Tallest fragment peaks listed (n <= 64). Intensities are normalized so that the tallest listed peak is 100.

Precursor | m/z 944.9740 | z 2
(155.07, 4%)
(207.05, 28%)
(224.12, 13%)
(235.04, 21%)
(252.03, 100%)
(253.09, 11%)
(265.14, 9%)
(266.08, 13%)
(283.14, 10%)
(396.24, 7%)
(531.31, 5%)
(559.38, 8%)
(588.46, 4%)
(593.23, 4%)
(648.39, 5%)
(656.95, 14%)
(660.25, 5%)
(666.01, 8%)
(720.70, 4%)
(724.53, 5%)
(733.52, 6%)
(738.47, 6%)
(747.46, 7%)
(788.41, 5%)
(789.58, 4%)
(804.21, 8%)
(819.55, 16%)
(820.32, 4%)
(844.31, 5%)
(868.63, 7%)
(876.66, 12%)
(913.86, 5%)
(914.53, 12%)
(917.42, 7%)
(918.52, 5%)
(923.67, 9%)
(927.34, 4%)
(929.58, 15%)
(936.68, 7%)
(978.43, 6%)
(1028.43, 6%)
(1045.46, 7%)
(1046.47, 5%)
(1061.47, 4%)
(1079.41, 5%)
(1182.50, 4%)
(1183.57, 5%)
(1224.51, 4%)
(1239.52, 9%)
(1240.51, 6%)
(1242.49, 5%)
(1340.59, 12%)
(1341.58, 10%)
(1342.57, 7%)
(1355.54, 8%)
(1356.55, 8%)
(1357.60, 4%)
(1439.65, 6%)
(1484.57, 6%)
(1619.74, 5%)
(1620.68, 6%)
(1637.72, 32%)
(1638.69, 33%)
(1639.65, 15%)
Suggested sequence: HNPTVTGHQEQTYLQK[Label:13C(6)15N(2)], probability 0.99
PTMs: a heavy SILAC label on K16 | Chemical formula: C75[13C]6H125N23[15N]2O27 | Calculated monoisotopic mass: 1887.9319 Da | Error: +0.8 ppm | Share of listed intensity explained: 62% | Order not fixed by the main ion series: P3-T4
Fragment assignments:
155.07	y1
283.14	y2
396.24	y3
559.38	y4
660.25	y5
788.41	y6
917.42	y7
1045.46	y8
1182.50	y9
1239.52	y10
1340.59	y11
1439.65	y12
1637.72	y14
819.55	y14(2+)
876.66	y15(2+)
252.03	b2
844.31	b8
265.14	y2-18
266.08	y2-17
1028.43	y8-17
1619.74	y14-18
1620.68	y14-17
235.04	b2-17
531.31	b5-18
656.95	b12-18(2+)
224.12	a2
918.52	y7+i
1046.47	y8+i
1240.51	y10+i
1341.58	y11+i
1638.69	y14+i

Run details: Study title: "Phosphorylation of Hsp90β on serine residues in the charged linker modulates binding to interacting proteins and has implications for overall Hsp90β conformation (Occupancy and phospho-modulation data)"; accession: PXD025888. The sample is from Homo sapiens. Source instrument: Orbitrap Fusion. Fragments were measured at unit resolution, so match them within 0.5 m/z.